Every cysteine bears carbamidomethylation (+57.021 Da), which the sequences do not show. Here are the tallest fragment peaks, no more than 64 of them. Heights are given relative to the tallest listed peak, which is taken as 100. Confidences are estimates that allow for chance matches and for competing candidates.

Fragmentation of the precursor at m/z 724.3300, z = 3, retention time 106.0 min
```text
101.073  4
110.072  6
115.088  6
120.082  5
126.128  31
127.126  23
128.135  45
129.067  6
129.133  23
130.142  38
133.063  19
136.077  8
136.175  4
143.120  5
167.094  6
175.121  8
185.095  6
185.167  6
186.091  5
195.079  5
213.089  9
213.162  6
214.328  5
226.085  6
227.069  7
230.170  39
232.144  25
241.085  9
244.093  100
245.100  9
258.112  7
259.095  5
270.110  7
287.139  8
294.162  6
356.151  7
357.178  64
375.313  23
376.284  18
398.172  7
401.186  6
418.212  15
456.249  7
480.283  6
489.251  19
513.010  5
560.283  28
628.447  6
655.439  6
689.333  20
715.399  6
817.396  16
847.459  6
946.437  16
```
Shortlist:
1. DQLVIPDGQEEEQEAAGEGR selected as M+1: 45%
2. DQLVIPDGQ[Deamidated]EEEQEAAGEGR: 45%
Either deamidation, or the instrument picked a heavier isotope.
Source protein: Golgi membrane protein 1 (GOLM1, Q8NBJ4) | Location: 321-340 | Species: Homo sapiens | Precursor neutral mass: 2169.968 Da (M+1 peak)
Assignments for the leading candidate: immonium Q = 101.07 | int(AG) = 129.07 | y1 = 175.12 | int(PD-CO) = 185.10 | int(LV-CO) = 185.17 | int(GQ) = 186.09 | int(PD) = 213.09 | int(LV) = 213.16 | b2-H2O = 226.09 | b2-NH3 = 227.07 | y2 = 232.14 | int(EE-H2O) = 241.09 | b2 = 244.09 | int(QE) = 258.11 | int(EE) = 259.10 | int(PDG) = 270.11 | b3 = 357.18 | int(PDGQ) = 398.17 | y4-NH3 = 401.19 | y4 = 418.21 | b4 = 456.25 | y5 = 489.25 | y6 = 560.28 | y7 = 689.33 | y8 = 817.40 | y9 = 946.44

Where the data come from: Material from Homo sapiens was analysed. Experimental condition: material: induced sputum supernatant. Proteolysis was carried out with trypsin. Ion dissociation was performed by HCD.